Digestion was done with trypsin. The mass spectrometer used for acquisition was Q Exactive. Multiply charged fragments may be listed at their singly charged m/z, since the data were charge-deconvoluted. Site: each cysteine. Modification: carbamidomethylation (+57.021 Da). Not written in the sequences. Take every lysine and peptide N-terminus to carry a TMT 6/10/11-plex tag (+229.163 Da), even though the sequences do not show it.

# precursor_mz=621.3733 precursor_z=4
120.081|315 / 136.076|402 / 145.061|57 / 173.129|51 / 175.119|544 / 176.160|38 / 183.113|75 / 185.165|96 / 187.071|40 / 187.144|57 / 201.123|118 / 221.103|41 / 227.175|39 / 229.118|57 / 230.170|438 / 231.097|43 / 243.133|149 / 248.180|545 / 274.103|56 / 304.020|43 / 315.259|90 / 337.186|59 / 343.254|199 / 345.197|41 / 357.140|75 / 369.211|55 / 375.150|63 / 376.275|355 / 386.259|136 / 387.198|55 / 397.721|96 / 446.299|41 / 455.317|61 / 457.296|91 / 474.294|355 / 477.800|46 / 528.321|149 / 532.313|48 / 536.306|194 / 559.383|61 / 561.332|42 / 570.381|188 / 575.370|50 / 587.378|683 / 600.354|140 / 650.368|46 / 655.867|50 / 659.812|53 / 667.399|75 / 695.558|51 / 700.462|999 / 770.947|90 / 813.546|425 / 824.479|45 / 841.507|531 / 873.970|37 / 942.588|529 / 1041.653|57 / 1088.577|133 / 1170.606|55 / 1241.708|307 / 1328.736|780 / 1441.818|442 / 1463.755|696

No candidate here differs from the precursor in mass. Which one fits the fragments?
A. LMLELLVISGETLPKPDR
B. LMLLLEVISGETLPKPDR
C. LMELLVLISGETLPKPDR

B, LMLLLEVISGETLPKPDR.

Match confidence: 0.99
Assignments: {"145.06": "int SG", "173.13": "int IS-CO", "175.12": "y1+", "183.11": "int IS-H2O", "187.07": "int GE", "201.12": "int IS", "227.18": "int LL", "229.12": "int EV", "230.17": "intact tag", "231.10": "int ET", "243.13": "int LE", "274.10": "int SGE", "315.26": "a1+", "343.25": "b1+", "375.15": "int SGET", "387.20": "y3+", "446.30": "a2+", "455.32": "int PK", "474.29": "b2+", "477.80": "y6++", "528.32": "y7++", "559.38": "a3+", "587.38": "b3+", "655.87": "y10-H2O++", "667.40": "int PKPD", "700.46": "b4+", "770.95": "y12++", "813.55": "b5+", "824.48": "y5-NH3+", "841.51": "y5+", "942.59": "b6+", "1041.65": "b7+", "1241.71": "y9+", "1328.74": "y10+", "1441.82": "y11+"}